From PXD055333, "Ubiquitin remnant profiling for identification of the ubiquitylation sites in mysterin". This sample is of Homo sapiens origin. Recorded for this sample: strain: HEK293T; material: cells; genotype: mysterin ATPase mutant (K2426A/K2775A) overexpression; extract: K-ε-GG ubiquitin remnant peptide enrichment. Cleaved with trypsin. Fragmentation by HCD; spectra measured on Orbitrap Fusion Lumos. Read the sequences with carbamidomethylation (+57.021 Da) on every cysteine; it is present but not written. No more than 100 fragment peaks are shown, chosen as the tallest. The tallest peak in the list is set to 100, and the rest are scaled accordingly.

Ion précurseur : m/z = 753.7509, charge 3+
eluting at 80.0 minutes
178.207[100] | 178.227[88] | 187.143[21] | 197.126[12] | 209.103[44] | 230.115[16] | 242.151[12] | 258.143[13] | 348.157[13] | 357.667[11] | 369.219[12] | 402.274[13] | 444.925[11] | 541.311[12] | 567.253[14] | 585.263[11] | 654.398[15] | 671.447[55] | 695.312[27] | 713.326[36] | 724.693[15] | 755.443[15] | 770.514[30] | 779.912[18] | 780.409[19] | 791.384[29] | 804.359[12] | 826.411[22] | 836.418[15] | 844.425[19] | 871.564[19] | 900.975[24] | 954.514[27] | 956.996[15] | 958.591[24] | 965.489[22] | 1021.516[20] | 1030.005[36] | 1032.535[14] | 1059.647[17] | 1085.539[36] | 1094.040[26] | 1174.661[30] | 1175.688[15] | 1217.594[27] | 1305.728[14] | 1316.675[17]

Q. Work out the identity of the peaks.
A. y4 at 402.274 | y7 +GVL at 671.447 | y8 +V at 770.514 | y9 +T at 871.564 | y10 +S at 958.591 | y11 +T at 1059.647 | y12 +D at 1174.661 | y13 +M at 1305.728 | b4 at 541.311 | b5 +L at 654.398 | b6 +T at 755.443 | b6-H2O²⁺ at 369.219 | TVG internal at 258.143

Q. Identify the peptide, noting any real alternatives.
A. K(gg)AVQLTQAMDTSTVGVLLAAK
How sure: 0.99

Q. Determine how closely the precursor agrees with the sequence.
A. Calculated m/z: 753.7507; error: +0.2 ppm.

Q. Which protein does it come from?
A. Protein transport protein Sec31A (SEC31A, O94979), residues 729 to 749.